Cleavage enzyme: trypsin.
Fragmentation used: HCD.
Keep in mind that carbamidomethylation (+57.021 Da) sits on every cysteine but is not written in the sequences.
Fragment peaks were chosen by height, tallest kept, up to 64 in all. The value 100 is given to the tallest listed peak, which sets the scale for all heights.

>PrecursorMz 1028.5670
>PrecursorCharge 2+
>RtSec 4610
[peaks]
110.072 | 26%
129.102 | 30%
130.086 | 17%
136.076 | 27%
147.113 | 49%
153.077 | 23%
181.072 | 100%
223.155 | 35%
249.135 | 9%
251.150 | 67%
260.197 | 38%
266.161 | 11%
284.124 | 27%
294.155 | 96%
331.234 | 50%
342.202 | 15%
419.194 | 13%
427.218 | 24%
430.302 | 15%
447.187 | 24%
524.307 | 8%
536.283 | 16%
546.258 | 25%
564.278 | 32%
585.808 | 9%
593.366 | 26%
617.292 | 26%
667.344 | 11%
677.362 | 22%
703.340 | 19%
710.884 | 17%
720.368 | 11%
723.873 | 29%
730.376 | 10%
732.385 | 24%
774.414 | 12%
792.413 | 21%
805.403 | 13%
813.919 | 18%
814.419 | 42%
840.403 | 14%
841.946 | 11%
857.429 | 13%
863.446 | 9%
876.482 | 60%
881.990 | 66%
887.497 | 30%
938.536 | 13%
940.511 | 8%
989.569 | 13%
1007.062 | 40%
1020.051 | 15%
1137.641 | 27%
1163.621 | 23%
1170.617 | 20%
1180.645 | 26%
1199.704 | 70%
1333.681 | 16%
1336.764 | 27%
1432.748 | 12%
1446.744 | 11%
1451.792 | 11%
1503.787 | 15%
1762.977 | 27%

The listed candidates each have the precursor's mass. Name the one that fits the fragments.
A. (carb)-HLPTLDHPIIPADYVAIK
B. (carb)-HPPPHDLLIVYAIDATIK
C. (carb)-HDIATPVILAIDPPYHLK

(carb)-HLPTLDHPIIPADYVAIK, choice A. The b and y ion matches total 21 for A, 4 for B and 4 for C.

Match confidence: confident, 99%
Marked peaks:
mz,ion
147.113,y(1)
260.197,y(2)
331.234,y(3)
430.302,y(4)
593.366,y(5)
876.482,y(8)
989.569,y(9)
1199.704,y(11)
1336.764,y(12)
1451.792,y(13)
1762.977,y(16)
881.990,y(16)^2
938.536,y(17)^2
181.072,b(1)
294.155,b(2)
720.368,b(6)
857.429,b(7)
1180.645,b(10)
732.385,b(13)^2
813.919,b(14)^2
863.446,b(15)^2
129.102,y(1)-H2O
130.086,y(1)-NH3
153.077,a(1)
266.161,a(2)
1020.051,p-NH3^2
284.124,int PAD
427.218,int PTLD
447.187,int PADY
546.258,int PADYV
564.278,int PTLDH
617.292,int PADYVA
110.072,imm H
136.076,imm Y